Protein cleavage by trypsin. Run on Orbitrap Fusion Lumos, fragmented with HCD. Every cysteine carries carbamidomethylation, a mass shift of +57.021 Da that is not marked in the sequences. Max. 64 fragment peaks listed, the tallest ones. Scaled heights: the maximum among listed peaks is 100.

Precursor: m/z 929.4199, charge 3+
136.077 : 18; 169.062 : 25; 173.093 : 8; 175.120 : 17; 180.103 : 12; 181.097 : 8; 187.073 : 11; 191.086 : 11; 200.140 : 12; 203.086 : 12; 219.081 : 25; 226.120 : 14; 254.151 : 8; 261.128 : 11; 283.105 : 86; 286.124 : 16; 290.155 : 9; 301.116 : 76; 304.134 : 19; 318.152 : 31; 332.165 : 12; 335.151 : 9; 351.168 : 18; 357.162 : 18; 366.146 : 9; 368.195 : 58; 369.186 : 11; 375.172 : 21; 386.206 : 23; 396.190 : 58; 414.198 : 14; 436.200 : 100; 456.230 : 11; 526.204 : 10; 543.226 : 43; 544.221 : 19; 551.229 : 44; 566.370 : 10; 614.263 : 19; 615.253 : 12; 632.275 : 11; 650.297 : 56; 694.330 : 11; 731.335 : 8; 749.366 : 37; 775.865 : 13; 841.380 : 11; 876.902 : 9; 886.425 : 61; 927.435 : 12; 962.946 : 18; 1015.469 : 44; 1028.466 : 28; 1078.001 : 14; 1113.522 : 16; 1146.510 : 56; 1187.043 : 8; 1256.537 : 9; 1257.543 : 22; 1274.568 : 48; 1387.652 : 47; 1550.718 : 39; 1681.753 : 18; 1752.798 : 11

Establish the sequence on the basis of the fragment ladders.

Precursor record: m/z 929.4199 | charge 3+ | neutral mass 2785.238 Da.

y ladder (C-terminus first), start = water + proton (19.018):
y1 175.120: +156.102 = R
y2 335.151: +160.031 = C(+57.02)
y3 436.200: +101.049 = T
y4 551.229: +115.029 = D
y5 650.297: +99.068 = V
y6 749.366: +99.069 = V
y7 886.425: +137.059 = H
y8 1015.469: +129.044 = E
y9 1146.510: +131.041 = M
y10 1274.568: +128.058 = Q
y11 1387.652: +113.084 = L/I
y12 1550.718: +163.066 = Y
y13 1681.753: +131.035 = M
y14 1752.798: +71.045 = A
From the last y ion up to MH+: 1033.45 = an open gap

Reading from the N-terminal end, the b series starts at a proton (1.007):
b(n) 187.073: +186.066 = possibly W, or A + D, or E + G
b(n) 301.116: +114.043 = N
b(n) 414.198: +113.082 = L/I
b(n) 632.275: +218.077 = possibly A + M(+15.99), or M + S

b 632.275 plus y 1752.798 differs from the neutral mass plus two protons by 402.18 = an open gap

The steps fix [186.066 Da]NL[218.077 Da][402.18 Da]AMYLQMEHVVDTCR, where a mass stands for residues that they leave open. L stands for leucine or isoleucine, which have the same mass.

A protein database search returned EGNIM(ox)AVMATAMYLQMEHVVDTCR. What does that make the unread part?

186.066 = EG (calculated 186.064)
218.077 = M(ox)A (calculated 218.073)
402.18 = VMAT (calculated 402.194)
The peptide's calculated mass is 2785.237 Da.

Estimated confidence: 99%
Fragment ions: immonium Y = 136.077, b2-H2O = 169.062, AT internal = 173.093, y1 = 175.120, b2 = 187.073, M(ox)A-CO internal = 191.086, MA internal = 203.086, M(ox)A internal = 219.081, IM(ox) internal = 261.128, b3-H2O = 283.105, MAT-H2O internal = 286.124, b3 = 301.116, MAT internal = 304.134, M(ox)AV internal = 318.152, IM(ox)A internal = 332.165, y2 = 335.151, NIM(ox) internal = 375.172, a4 = 386.206, b4-H2O = 396.190, b4 = 414.198, y3 = 436.200, b5-H2O = 543.226, y4 = 551.229, b6-H2O = 614.263, b6-NH3 = 615.253, b6 = 632.275, y5 = 650.297, y11²⁺ = 694.330, y6 = 749.366, y12²⁺ = 775.865, y13²⁺ = 841.380, y14²⁺ = 876.902, y7 = 886.425, y15²⁺ = 927.435, y16²⁺ = 962.946, y8 = 1015.469, y17²⁺ = 1028.466, y18²⁺ = 1078.001, y19²⁺ = 1113.522, y9 = 1146.510, y20²⁺ = 1187.043, y10-NH3 = 1257.543, y10 = 1274.568, y11 = 1387.652, y12 = 1550.718, y13 = 1681.753, y14 = 1752.798